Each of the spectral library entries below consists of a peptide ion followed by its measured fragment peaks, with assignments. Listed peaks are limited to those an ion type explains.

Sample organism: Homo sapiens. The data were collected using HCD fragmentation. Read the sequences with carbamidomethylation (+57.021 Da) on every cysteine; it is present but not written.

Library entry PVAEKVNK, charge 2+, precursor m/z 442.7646
129.103 [27] = y1-H2O
130.087 [5] = y1-NH3
147.113 [5] = y1
169.134 [100] = a2
171.113 [3] = VA internal
197.129 [30] = b2
240.135 [5] = EK-H2O internal
243.144 [3] = y2-H2O
244.131 [3] = y2-NH3
258.146 [3] = EK internal
261.156 [14] = y2
268.167 [7] = b3
311.170 [1] = AEK-H2O internal
329.183 [8] = AEK internal
339.203 [1] = EKV-H2O internal
342.213 [1] = y3-H2O
357.214 [2] = EKV internal
360.225 [16] = y3
394.238 [3] = y7 2+
397.210 [4] = b4
428.252 [31] = VAEK internal
433.758 [1] = precursor-H2O 2+
470.309 [3] = y4-H2O
471.296 [3] = y4-NH3
488.321 [13] = y4
599.352 [3] = y5-H2O
606.363 [5] = b6-H2O
617.364 [8] = y5
624.370 [2] = b6
670.389 [9] = y6-H2O
671.377 [7] = y6-NH3
688.401 [77] = y6
769.458 [2] = y7-H2O
770.447 [1] = y7-NH3
787.470 [20] = y7
P(correct): 0.99